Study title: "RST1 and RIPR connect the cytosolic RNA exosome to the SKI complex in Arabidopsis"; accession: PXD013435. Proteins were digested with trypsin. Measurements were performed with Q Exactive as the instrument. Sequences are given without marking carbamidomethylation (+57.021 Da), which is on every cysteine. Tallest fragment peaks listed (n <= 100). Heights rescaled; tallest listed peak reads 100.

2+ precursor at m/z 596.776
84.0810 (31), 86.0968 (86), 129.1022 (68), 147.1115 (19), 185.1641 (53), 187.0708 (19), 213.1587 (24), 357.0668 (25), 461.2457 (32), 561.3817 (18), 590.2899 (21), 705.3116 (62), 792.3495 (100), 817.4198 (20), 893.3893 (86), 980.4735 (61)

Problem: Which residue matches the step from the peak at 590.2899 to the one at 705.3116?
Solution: They sit 115.0217 apart, and that matches aspartate (D) (residue mass 115.0269).

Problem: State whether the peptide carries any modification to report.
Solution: No modification to report.

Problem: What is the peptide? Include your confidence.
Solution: EGLTSDEGQTR (near certain)

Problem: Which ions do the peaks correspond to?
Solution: y7 = 792.3495, y8 = 893.3893, immonium L/I = 86.0968, y6 = 705.3116, y4 = 461.2457, y5 = 590.2899, b2 = 187.0708

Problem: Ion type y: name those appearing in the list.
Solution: y4, y5, y6, y7 and y8.

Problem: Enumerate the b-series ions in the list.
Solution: b2.

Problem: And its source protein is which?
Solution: ATPase 9, plasma membrane-type (AHA9, Q42556), residues 36 to 46; number of other genes with the same peptide: 4.

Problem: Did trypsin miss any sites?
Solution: No site was missed.